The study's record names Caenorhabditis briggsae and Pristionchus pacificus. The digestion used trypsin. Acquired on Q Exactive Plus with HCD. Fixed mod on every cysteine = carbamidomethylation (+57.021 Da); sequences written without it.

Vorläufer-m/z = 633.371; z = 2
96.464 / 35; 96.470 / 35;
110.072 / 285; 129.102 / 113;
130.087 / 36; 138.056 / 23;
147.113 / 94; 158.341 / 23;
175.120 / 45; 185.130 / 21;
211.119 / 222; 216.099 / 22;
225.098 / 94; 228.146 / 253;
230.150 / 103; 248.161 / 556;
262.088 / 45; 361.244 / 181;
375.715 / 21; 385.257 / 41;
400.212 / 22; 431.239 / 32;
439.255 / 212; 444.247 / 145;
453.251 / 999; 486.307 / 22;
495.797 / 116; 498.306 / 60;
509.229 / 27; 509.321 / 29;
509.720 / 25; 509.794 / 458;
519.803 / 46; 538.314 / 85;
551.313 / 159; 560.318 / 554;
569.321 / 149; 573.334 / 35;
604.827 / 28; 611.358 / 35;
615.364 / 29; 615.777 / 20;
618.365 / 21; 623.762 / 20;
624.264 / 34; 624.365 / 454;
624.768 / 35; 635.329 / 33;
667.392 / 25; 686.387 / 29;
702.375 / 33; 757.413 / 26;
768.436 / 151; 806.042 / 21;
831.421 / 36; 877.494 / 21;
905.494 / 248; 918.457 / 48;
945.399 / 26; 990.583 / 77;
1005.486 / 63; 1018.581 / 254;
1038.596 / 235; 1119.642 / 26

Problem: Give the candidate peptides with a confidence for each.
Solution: ARPALASTHITK 99%

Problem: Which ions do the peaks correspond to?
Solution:
110.072,imm(H)
129.102,y1-18
130.087,y1-17
147.113,y1
185.130,AL internal
211.119,b2-17
228.146,b2
230.150,y2-18
248.161,y2
361.244,y3
375.715,b8-18^2
444.247,b9-18^2
453.251,b9^2
498.306,y4
509.321,b5
509.794,b10^2
519.803,y10^2
551.313,b11-18^2
560.318,b11^2
624.365,prec-18^2
667.392,b7
686.387,y6
757.413,y7
768.436,b8
905.494,b9
990.583,a10
1018.581,b10
1038.596,y10
1119.642,b11

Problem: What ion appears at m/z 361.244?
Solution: m/z 361.244 corresponds to y3, i.e. the last 3 residues (ITK), charge 1+.

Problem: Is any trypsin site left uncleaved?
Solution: None present.

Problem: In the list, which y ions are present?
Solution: y1, y2, y3, y4, y6, y7 and y10.

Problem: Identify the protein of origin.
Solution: Uncharacterized protein (WBGene00103107, A0A454XRW9, Pristionchus pacificus), residues 923 to 934; number of other genes with the same peptide: 1.